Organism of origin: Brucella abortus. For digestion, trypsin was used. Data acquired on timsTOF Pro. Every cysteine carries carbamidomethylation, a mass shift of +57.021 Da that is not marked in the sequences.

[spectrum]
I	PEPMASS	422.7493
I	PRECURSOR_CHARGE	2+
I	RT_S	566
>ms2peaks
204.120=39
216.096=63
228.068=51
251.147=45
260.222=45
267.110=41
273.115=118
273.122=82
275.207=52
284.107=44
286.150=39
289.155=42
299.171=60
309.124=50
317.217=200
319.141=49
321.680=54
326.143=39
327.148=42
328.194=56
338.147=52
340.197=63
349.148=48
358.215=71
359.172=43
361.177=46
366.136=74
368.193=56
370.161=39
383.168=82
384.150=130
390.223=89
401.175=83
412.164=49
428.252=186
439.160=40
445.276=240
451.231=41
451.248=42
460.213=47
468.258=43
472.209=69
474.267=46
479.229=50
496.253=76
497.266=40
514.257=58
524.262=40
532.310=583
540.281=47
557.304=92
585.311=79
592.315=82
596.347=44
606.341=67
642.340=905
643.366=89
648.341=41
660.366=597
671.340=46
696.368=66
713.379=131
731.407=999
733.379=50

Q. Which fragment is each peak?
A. internal-QS 216.096 | internal-QGI 299.171 | y3+ 317.217 | y6-H2O++ 321.680 | internal-QSQG 401.175 | y4-NH3+ 428.252 | y4+ 445.276 | y5+ 532.310 | y6+ 660.366 | y7+ 731.407

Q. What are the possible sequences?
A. LAQSQGIK
Probability: 0.99
Alternative assignments: n/a